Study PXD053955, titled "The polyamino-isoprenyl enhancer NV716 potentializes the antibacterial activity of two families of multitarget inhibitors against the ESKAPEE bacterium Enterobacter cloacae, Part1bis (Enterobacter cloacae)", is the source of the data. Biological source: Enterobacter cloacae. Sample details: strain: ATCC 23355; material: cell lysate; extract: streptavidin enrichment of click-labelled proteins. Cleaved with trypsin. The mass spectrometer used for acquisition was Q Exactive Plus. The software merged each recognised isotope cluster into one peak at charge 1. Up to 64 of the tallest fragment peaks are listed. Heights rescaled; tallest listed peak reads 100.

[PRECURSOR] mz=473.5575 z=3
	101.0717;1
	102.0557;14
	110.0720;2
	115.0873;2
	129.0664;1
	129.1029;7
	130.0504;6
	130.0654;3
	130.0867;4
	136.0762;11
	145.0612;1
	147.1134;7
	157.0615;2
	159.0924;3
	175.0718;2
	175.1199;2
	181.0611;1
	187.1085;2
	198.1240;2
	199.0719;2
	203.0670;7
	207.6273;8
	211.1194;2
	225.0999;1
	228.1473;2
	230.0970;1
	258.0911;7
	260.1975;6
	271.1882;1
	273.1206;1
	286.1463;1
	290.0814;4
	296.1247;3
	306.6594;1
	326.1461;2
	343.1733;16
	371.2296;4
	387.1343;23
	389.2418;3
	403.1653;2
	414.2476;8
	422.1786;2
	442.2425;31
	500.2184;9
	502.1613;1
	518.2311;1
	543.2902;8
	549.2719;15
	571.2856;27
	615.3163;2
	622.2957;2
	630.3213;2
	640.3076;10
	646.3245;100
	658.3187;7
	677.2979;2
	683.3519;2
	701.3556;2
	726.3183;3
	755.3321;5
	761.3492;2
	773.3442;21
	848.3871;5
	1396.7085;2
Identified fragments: 147.11 is y1, 260.20 is y2, 389.24 is y3, 549.27 is y4, 646.32 is y5, 761.35 is y6, 848.39 is y7, 228.15 is b2, 343.17 is b3, 442.24 is b4, 571.29 is b5, 286.15 is b5^2, 658.32 is b6, 773.34 is b7, 129.10 is y1-H2O, 130.09 is y1-NH3, 371.23 is y3-H2O, 211.12 is b2-NH3, 326.15 is b3-NH3, 640.31 is b6-H2O, 755.33 is b7-H2O, 414.25 is a4, 543.29 is a5, 630.32 is a6, 175.07 is internal-SD-CO, 203.07 is internal-SD, 230.10 is internal-PC[Carbamidomethyl]-CO, 258.09 is internal-PC[Carbamidomethyl], 290.08 is internal-C[Carbamidomethyl]E, 387.13 is internal-PC[Carbamidomethyl]E, 403.17 is internal-C[Carbamidomethyl]EI, 500.22 is internal-PC[Carbamidomethyl]EI, 502.16 is internal-DPC[Carbamidomethyl]E, 102.06 is imm E
Proposed sequence: ARDVESDPC[Carbamidomethyl]EIK, near certain
Modified residues: carbamidomethylation on C9 | Precursor neutral mass: 1417.651 Da | Order not fixed by the main ion series: A1-R2